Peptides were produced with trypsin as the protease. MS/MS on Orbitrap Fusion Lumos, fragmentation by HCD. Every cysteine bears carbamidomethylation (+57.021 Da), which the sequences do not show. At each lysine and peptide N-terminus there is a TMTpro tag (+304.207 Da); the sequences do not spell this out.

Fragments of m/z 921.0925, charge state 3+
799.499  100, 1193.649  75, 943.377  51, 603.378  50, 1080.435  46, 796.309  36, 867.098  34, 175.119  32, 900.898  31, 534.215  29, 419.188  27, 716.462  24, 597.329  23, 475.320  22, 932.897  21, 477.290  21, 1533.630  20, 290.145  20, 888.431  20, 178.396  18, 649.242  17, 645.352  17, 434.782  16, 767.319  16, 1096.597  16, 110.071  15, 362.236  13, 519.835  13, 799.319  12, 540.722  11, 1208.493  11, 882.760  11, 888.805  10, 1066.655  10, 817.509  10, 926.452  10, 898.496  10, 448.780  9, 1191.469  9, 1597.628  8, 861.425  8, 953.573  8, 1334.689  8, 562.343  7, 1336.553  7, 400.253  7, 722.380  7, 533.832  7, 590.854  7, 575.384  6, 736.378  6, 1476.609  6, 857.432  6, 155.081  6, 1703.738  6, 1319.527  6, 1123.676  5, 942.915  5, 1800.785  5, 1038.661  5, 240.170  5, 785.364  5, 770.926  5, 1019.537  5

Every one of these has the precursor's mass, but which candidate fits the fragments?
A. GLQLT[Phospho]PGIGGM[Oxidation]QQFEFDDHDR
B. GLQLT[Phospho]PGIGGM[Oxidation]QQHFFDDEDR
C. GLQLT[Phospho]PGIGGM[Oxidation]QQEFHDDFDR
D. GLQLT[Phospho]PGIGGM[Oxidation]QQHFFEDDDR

The answer is B. Compare the matched b and y ions: 13 for A, 18 for B, 13 for C and 16 for D.

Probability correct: 0.99
Labelled peaks: 175.119 (y1) | 290.145 (y2) | 419.188 (y3) | 534.215 (y4) | 649.242 (y5) | 796.309 (y6) | 943.377 (y7) | 1080.435 (y8) | 540.722 (y8^2) | 1208.493 (y9) | 1336.553 (y10) | 1597.628 (y13) | 799.319 (y13^2) | 932.897 (y16^2) | 362.236 (b1) | 475.320 (b2) | 603.378 (b3) | 716.462 (b4) | 1191.469 (y9-NH3) | 1319.527 (y10-NH3) | 1476.609 (y12-CH4SO) | 1533.630 (y13-CH4SO) | 767.319 (y13-CH4SO^2) | 1703.738 (y15-CH4SO) | 1800.785 (y16-CH4SO) | 900.898 (y16-CH4SO^2) | 799.499 (b5-H3PO4) | 953.573 (b7-H3PO4) | 1066.655 (b8-H3PO4) | 1123.676 (b9-H3PO4) | 575.384 (a3) | 888.431 (precursor-H3PO4^3) | 155.081 (internal-PG) | 110.071 (imm(H))